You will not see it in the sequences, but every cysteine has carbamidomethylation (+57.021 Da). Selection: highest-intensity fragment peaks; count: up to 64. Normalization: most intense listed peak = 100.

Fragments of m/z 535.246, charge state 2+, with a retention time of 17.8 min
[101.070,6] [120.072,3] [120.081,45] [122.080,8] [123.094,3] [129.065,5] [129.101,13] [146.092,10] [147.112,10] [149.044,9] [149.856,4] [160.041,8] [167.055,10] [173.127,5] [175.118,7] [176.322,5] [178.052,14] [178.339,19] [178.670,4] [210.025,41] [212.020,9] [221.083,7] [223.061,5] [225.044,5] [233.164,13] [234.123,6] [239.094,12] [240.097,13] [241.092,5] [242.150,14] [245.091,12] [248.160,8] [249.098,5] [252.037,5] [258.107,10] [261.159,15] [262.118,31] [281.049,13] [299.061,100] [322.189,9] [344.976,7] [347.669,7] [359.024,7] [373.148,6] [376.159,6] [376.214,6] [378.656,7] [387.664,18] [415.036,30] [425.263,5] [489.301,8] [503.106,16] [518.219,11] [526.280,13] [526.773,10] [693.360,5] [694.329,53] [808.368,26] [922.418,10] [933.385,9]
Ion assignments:
120.081 imm F
175.118 y1
234.123 a2
245.091 b2-NH3
262.118 b2
322.189 y2
347.669 y5 2+
373.148 internal PGW[Dioxidation]
376.159 b3
694.329 y5
808.368 y6
922.418 y7
Top hit: FNNPGW[Dioxidation]FR
How sure: 85%
Molecular formula: C50H64N14O13
Backbone bonds with an ion: 5 of 7
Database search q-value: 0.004
Observed mass: 1068.477 Da

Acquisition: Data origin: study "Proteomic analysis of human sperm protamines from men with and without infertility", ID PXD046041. The sample under study is from Homo sapiens. Sample conditions: material: sperm; extract: acid-extracted protamines, gel bands of protamine 1 and 2. Protease used: trypsin. MS/MS acquired on Orbitrap Fusion Lumos.